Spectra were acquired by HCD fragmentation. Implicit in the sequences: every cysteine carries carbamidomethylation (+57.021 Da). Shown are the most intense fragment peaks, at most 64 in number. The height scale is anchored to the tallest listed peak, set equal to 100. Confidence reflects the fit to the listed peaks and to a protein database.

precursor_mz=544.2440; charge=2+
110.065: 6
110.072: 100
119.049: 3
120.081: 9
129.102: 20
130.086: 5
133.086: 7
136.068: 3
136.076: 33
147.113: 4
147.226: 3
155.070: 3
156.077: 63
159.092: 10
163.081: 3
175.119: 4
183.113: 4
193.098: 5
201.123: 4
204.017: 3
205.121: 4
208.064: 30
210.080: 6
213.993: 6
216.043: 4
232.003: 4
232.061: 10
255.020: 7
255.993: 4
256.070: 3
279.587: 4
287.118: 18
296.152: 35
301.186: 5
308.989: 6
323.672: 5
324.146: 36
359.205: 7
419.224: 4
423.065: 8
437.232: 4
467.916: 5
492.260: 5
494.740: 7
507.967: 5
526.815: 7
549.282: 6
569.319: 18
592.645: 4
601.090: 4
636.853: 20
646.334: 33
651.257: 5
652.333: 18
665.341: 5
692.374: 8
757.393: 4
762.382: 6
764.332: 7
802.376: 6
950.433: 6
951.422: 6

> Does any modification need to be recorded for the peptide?
None to report.

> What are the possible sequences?
HWLNSYMH
Confidence: good

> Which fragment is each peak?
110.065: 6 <unassigned>
110.072: 100 <Imm-H>
119.049: 3 <unassigned>
120.081: 9 <unassigned>
129.102: 20 <unassigned>
130.086: 5 <unassigned>
133.086: 7 <unassigned>
136.068: 3 <unassigned>
136.076: 33 <Imm-Y>
147.113: 4 <unassigned>
147.226: 3 <unassigned>
155.070: 3 <unassigned>
156.077: 63 <y1>
159.092: 10 <Imm-W>
163.081: 3 <unassigned>
175.119: 4 <unassigned>
183.113: 4 <unassigned>
193.098: 5 <unassigned>
201.123: 4 <unassigned>
204.017: 3 <unassigned>
205.121: 4 <unassigned>
208.064: 30 <unassigned>
210.080: 6 <unassigned>
213.993: 6 <unassigned>
216.043: 4 <unassigned>
232.003: 4 <unassigned>
232.061: 10 <unassigned>
255.020: 7 <unassigned>
255.993: 4 <unassigned>
256.070: 3 <unassigned>
279.587: 4 <unassigned>
287.118: 18 <y2>
296.152: 35 <a2>
301.186: 5 <unassigned>
308.989: 6 <unassigned>
323.672: 5 <unassigned>
324.146: 36 <b2>
359.205: 7 <unassigned>
419.224: 4 <b3-H2O>
423.065: 8 <unassigned>
437.232: 4 <b3>
467.916: 5 <unassigned>
492.260: 5 <unassigned>
494.740: 7 <unassigned>
507.967: 5 <unassigned>
526.815: 7 <unassigned>
549.282: 6 <unassigned>
569.319: 18 <unassigned>
592.645: 4 <unassigned>
601.090: 4 <unassigned>
636.853: 20 <unassigned>
646.334: 33 <unassigned>
651.257: 5 <y5>
652.333: 18 <unassigned>
665.341: 5 <unassigned>
692.374: 8 <unassigned>
757.393: 4 <unassigned>
762.382: 6 <unassigned>
764.332: 7 <y6>
802.376: 6 <unassigned>
950.433: 6 <unassigned>
951.422: 6 <unassigned>

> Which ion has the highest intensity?
The ion at m/z 110.072 is Imm-H, corresponding to the immonium ion of histidine.

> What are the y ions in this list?
y1, y2, y5 and y6.